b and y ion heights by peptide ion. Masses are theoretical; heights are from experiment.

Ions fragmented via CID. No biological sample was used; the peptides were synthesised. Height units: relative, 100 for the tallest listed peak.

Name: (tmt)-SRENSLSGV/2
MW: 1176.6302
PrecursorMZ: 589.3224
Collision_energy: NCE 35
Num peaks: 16
175.1077 4 y2
262.1397 7 y3
358.6981 18 b4++
402.2141 32 b5++
431.2249 11 y8++
458.7561 46 b6++
462.2558 4 y5
473.3033 18 b2
502.2721 100 b7++
530.7828 86 b8++
602.3459 7 b3
716.3889 7 b4
803.4209 7 b5
916.5049 25 b6
1003.5370 14 b7
1060.5585 7 b8

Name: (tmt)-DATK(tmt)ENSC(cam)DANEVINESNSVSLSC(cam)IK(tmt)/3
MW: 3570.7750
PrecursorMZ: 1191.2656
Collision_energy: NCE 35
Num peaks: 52
345.1971 5 b1
376.2757 19 y1
489.3598 8 y2
502.2949 3 b5++
517.2819 3 b3
559.3163 3 b6++
602.8323 3 b7++
649.3904 16 y3
682.8477 3 b8++
736.4225 51 y4
740.3611 86 b9++
775.8797 11 b10++
832.9011 8 b11++
840.4454 3 y13++
849.5065 19 y5
874.5399 5 b4
889.9796 8 y14++
897.4224 84 b12++
936.5386 78 y6
946.9567 100 b13++
1003.5825 92 b5
1035.6069 22 y7
1047.0409 8 y17++
1060.5201 35 b15++
1104.5544 3 y18++
1117.6254 16 b6
1122.6390 27 y8
1125.0415 30 b16++
1168.5575 11 b17++
1204.6573 5 b7
1225.5790 27 b18++
1236.6819 19 y9
1269.0950 8 b19++
1318.6292 41 b20++
1323.7140 41 y10
1362.1451 3 b21++
1364.6880 5 b8
1418.6871 19 b22++
1452.7566 19 y11
1462.2032 14 b23++
1479.7150 19 b9
1542.2185 8 b24++
1550.7521 16 b10
1566.7994 35 y12
1578.7812 3 y24++
1598.7606 24 b25++
1614.2998 14 y25++
1664.7950 11 b11
1679.8835 22 y13
1778.9520 8 y14
1793.8376 5 b12
1892.9060 8 b13

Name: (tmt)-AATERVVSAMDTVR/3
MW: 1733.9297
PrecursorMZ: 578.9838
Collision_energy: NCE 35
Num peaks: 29
175.1190 6 y1
274.1874 2 y2
301.2073 2 b1
372.2444 3 b2
375.2350 27 y3
379.7216 11 b5++
390.1895 1 y7++
429.2558 4 b6++
473.2921 7 b3
478.7899 4 b7++
489.2579 5 y9++
490.2620 3 y4
522.3060 6 b8++
557.8245 34 b9++
567.3084 22 y10++
602.3347 10 b4
621.3025 3 y5
623.3448 9 b10++
631.8297 10 y11++
680.8583 100 b11++
682.3536 18 y12++
692.3396 5 y6
717.8721 5 y13++
731.3821 22 b12++
758.4358 3 b5
779.3716 13 y7
780.9163 19 b13++
878.4400 5 y8
977.5084 5 y9

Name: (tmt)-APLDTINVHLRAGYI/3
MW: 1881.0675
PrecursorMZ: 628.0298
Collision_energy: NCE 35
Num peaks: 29
295.1652 2 y2
301.2073 8 b1
346.7081 1 y6++
352.1867 1 y3
398.2601 5 b2
415.2376 14 y7++
423.2238 1 y4
464.7718 6 y8++
511.3441 7 b3
521.7933 9 y9++
578.3353 15 y10++
579.3250 23 y5
595.8402 100 b9++
652.3822 3 b10++
686.3726 6 y12++
692.4090 18 y6
727.4188 15 b5
730.4328 9 b11++
742.9146 2 y13++
765.9514 1 b12++
791.4410 2 y14++
794.4620 10 b13++
829.4679 25 y7
840.5028 8 b6
875.9937 14 b14++
928.5363 7 y8
954.5458 8 b7
1042.5792 10 y9
1053.6141 8 b8

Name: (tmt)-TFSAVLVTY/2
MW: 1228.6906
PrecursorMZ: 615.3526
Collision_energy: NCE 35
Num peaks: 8
182.0812 2 y1
283.1288 54 y2
382.1973 7 y3
495.2813 7 y4
735.4238 17 b5
848.5079 22 b6
947.5764 100 b7
1048.6240 5 b8

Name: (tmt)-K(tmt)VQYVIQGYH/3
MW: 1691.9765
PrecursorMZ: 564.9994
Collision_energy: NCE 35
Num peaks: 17
319.1401 3 y2
343.7519 1 b2++
376.1616 3 y3
407.7812 5 b3++
489.3128 6 b4++
538.8470 15 b5++
553.7851 9 y9++
587.4281 1 b1
595.3891 27 b6++
617.3042 2 y5
659.4184 30 b7++
687.9291 100 b8++
769.4608 74 b9++
814.5551 1 b3
879.4359 1 y7
1076.6869 1 b5
1189.7709 2 b6

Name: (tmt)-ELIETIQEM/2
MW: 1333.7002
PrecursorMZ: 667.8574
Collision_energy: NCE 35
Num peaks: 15
279.1009 11 y2
359.2128 2 b1
407.1595 31 y3
472.2969 10 b2
520.2435 10 y4
585.3809 34 b3
621.2913 10 y5
714.4235 18 b4
750.3339 8 y6
815.4712 15 b5
863.4179 2 y7
928.5552 100 b6
976.5020 1 y8
1056.6139 43 b7
1185.6565 3 b8